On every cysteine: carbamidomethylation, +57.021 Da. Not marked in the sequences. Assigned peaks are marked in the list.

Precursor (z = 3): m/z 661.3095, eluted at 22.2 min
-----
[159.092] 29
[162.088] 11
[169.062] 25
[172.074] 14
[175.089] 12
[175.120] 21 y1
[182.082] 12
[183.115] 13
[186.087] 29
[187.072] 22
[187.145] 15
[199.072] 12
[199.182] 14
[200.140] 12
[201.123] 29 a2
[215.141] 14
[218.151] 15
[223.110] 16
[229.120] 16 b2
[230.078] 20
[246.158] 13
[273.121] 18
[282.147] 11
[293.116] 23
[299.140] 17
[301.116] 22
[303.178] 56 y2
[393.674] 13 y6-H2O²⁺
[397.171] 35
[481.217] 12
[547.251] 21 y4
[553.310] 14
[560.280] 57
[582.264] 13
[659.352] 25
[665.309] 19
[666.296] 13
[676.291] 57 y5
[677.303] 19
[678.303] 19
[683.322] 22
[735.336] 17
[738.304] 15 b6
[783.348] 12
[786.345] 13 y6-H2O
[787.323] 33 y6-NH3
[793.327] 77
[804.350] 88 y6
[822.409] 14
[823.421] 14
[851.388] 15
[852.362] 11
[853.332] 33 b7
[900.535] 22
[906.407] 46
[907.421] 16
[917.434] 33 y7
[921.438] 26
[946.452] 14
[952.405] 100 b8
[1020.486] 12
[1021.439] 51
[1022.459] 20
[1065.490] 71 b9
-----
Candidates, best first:
1. IDQDHEDVLIQEEDQR (99%)
PTMs: none | Formula: C81H128N24O34 | Theoretical neutral mass: 1980.9025 Da | Error: +2.1 ppm | Intensity explained: 37% | Cleavages seen: 10 of 15 | Residues whose order the peaks leave open: I1-D2, Q3-E6, E13-D14

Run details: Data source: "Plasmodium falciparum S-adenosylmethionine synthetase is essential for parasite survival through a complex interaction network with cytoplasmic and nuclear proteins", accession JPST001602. Conditions of this sample: organism: Plasmodium falciparum; strain: NF54; extract: streptavidin pull-down of biotinylated proteins; method: nanoLC-MS/MS Orbitrap Exploris 480 DDA positive mode. Proteolysis was carried out with trypsin. The fragmentation method was HCD.